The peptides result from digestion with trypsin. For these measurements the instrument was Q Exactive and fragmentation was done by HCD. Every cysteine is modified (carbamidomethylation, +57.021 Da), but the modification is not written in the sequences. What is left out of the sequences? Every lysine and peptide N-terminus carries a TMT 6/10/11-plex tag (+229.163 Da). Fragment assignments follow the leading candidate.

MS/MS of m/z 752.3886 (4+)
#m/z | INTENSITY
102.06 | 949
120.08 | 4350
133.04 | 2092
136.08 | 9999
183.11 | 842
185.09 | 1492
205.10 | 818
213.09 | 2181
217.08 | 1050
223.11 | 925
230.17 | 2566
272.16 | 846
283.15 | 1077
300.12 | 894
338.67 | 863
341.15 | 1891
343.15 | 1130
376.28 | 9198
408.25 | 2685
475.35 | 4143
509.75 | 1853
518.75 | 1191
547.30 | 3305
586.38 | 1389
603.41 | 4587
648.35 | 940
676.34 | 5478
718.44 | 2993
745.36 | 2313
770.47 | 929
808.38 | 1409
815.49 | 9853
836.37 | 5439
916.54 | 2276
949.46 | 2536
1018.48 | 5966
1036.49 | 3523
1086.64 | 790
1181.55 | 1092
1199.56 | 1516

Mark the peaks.
376.28 is y1+ +K | 475.35 is y2+ +V | 603.41 is y3+ +Q | 718.44 is y4+ +D | 815.49 is y5+ +P | 408.25 is y5++ | 916.54 is y6+ +T | 1086.64 is y8+ +GL | 547.30 is b3+ +STE | 676.34 is b4+ +E | 836.37 is b5+ +C | 949.46 is b6+ +L | 1036.49 is b7+ +S | 1199.56 is b8+ +Y | 586.38 is y3-NH3+ | 1018.48 is b7-H2O+ | 1181.55 is b8-H2O+ | 648.35 is a4+ | 808.38 is a5+ | 185.09 is PD-CO internal | 205.10 is FG internal | 213.09 is PD internal | 217.08 is SE internal | 272.16 is TGL internal | 341.15 is PDQ internal | 102.06 is imm. E | 120.08 is imm. F | 133.04 is imm. C(cam) | 136.08 is imm. Y | 230.17 is cleaved tag

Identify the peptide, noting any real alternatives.
  STEECLSYFGVSETTGLTPDQVK (99%)